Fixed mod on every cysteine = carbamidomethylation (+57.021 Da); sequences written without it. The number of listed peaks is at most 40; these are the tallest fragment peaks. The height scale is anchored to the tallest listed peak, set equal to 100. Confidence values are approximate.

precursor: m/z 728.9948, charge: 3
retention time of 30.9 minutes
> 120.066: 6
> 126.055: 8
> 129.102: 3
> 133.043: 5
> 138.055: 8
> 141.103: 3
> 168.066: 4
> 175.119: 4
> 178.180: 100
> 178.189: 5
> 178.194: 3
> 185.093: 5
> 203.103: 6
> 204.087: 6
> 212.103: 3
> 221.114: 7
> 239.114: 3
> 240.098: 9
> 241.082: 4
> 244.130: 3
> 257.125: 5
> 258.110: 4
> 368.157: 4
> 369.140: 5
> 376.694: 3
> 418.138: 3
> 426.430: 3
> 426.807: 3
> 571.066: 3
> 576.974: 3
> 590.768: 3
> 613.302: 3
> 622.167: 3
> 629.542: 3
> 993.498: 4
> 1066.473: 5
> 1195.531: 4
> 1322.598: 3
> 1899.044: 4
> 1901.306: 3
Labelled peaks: [(120.07, "y1"), (221.11, "y2"), (1066.47, "b9"), (1322.60, "b11"), (203.10, "y2-H2O"), (133.04, "immonium C(cam)")]
Candidate peptides: {"AACEQLHQQQQQQQEETT": 0.60}
Neutral mass: 2183.963 Da

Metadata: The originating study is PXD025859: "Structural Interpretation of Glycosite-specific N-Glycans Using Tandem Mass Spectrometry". Recorded for this sample: organism: Mus musculus; material: brain; treatment: fucosidase. The proteins underwent trypsin digestion. Fragmentation: HCD; instrument: Orbitrap Fusion Lumos.